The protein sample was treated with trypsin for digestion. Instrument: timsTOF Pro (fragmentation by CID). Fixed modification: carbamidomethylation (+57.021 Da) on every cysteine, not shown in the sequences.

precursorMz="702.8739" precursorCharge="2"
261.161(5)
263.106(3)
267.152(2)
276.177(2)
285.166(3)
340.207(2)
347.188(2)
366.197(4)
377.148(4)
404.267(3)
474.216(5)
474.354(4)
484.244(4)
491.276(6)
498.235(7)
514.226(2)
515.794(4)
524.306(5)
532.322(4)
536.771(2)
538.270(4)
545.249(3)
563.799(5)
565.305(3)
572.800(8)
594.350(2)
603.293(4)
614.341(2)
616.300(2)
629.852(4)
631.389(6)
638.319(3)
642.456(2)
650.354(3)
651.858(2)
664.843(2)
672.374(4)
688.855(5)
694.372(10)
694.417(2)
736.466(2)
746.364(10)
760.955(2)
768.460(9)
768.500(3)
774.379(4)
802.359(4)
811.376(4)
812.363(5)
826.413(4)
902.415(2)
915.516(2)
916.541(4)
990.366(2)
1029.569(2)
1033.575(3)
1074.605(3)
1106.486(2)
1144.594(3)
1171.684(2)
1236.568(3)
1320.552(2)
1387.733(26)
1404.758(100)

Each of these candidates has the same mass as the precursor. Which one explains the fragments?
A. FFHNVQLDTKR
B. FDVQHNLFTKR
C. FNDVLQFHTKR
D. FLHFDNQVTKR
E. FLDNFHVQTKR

FLDNFHVQTKR (E).

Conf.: 99%
Peak identities:
b2 261.161
y3 404.267
y4 532.322
y9-H2O 2+ 563.799
y9 2+ 572.800
y5 631.389
precursor-NH3 2+ 694.372
y6 768.460
y7 915.516
y8 1029.569
y9 1144.594